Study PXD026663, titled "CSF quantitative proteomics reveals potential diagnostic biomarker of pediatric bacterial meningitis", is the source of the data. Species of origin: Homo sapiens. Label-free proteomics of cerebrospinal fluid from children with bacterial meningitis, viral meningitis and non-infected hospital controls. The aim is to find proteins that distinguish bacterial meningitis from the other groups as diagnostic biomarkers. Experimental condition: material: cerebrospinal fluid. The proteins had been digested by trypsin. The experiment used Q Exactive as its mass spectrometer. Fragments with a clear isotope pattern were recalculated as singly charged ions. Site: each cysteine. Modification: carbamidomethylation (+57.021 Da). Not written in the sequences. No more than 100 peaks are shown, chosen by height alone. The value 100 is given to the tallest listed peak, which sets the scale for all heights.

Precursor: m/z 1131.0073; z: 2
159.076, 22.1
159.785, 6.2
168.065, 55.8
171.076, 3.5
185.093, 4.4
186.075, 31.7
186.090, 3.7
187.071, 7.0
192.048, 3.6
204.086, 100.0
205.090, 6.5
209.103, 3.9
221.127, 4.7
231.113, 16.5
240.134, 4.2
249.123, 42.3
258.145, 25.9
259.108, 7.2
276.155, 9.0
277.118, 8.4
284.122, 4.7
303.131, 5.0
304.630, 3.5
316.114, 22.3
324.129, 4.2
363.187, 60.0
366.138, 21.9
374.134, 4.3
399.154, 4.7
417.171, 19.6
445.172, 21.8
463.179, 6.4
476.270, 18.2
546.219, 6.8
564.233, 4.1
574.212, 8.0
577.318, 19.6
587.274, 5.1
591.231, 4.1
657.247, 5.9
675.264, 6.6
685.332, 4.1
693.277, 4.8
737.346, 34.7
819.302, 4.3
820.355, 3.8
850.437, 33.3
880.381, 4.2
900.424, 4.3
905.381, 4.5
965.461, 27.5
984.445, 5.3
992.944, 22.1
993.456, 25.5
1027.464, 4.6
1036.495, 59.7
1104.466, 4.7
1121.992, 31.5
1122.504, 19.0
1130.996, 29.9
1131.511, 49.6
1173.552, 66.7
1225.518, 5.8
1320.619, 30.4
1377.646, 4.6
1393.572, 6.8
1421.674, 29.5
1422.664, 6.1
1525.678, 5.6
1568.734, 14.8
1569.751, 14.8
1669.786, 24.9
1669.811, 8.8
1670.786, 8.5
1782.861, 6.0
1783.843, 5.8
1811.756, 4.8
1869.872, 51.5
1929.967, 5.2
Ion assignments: 276.155 y2 | 363.187 y3 | 476.270 y4 | 577.318 y5 | 737.346 y6 | 850.437 y7 | 965.461 y8 | 1036.495 y9 | 1173.552 y10 | 587.274 y10++ | 1320.619 y11 | 1421.674 y12 | 1568.734 y13 | 1669.786 y14 | 1869.872 y16 | 992.944 y17++ | 277.118 b2 | 463.179 b4 | 693.277 b6 | 1225.518 b10 | 258.145 y2-H2O | 984.445 y17-NH3++ | 259.108 b2-H2O | 374.134 b3-H2O | 445.172 b4-H2O | 574.212 b5-H2O | 675.264 b6-H2O | 1393.572 b12-H2O | 249.123 a2 | 1121.992 p-H2O++ | 159.076 internal N(deam)A-CO | 187.071 internal N(deam)A | 209.103 internal HA | 316.114 internal N(deam)AE | 324.129 internal HAD | 1670.786 y14 isotope
Proposed sequence: EFN(deam)AETFTFHADICTLSEK
Estimated probability: 0.99
Runners-up: none in contention
Mass error: +0.3 ppm
Share of listed intensity explained: 58%
Cleavages seen: 16 of 18
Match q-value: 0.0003
Protein's organism: Homo sapiens
Observed mass: 2260.000 Da
Order not shown by the fragments: E1-F2, E18-K19